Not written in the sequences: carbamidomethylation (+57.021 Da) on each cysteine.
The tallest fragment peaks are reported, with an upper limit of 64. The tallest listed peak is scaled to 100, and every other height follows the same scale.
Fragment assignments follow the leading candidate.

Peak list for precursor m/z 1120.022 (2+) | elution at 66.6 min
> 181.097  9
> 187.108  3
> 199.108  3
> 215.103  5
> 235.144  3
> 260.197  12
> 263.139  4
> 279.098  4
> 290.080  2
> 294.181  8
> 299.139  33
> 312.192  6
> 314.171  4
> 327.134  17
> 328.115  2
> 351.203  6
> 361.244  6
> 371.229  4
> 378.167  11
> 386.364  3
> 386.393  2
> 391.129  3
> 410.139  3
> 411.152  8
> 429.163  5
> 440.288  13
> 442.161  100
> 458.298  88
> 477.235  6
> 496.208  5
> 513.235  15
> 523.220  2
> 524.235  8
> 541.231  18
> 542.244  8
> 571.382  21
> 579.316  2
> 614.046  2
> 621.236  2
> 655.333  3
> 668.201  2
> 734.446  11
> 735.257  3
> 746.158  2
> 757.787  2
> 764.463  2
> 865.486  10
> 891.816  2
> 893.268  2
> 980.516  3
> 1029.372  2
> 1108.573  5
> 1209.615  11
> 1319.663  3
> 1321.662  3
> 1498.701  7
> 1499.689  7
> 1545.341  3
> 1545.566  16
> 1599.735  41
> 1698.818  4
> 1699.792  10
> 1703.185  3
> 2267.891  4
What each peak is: 181.097 (int(PT-H2O)), 187.108 (int(DV-CO)), 199.108 (int(PT)), 215.103 (int(DV)), 260.197 (y2+), 279.098 (int(YD)), 290.080 (int(CQ[Deamidated])), 294.181 (int(LPT-H2O)), 299.139 (a2+), 312.192 (int(LPT)), 314.171 (int(DVV)), 327.134 (b2+), 361.244 (y3+), 378.167 (int(YDV)), 391.129 (int(TCQ[Deamidated])), 410.139 (int(DMY)), 440.288 (y4-H2O+), 442.161 (b3+), 458.298 (y4+), 477.235 (int(YDVV)), 513.235 (a4+), 523.220 (b4-H2O+), 541.231 (b4+), 571.382 (y5+), 734.446 (y6+), 865.486 (y7+), 980.516 (y8+), 1108.573 (y9+), 1209.615 (y10+), 1498.701 (y12+), 1599.735 (y13+), 1698.818 (y14+)
Proposed sequence: YYDVVTCQ[Deamidated]TQDMYLPTLK 0.99
Chemical formula: C100H151N21O33S2
Calculated mass: 2238.0225 Da
Intensity explained: 78%
Cleavages seen: 14 of 17
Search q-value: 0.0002
Observed mass: 2238.029 Da
Order taken from the database: C7-Q8, L17-K18

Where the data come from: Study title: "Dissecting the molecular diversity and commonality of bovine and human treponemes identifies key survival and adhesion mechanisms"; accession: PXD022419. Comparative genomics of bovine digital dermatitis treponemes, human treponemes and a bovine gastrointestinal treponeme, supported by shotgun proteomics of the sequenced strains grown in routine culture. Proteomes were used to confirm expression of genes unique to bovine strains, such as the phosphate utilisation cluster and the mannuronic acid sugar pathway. Cleaved with trypsin. MS/MS acquired on Q Exactive.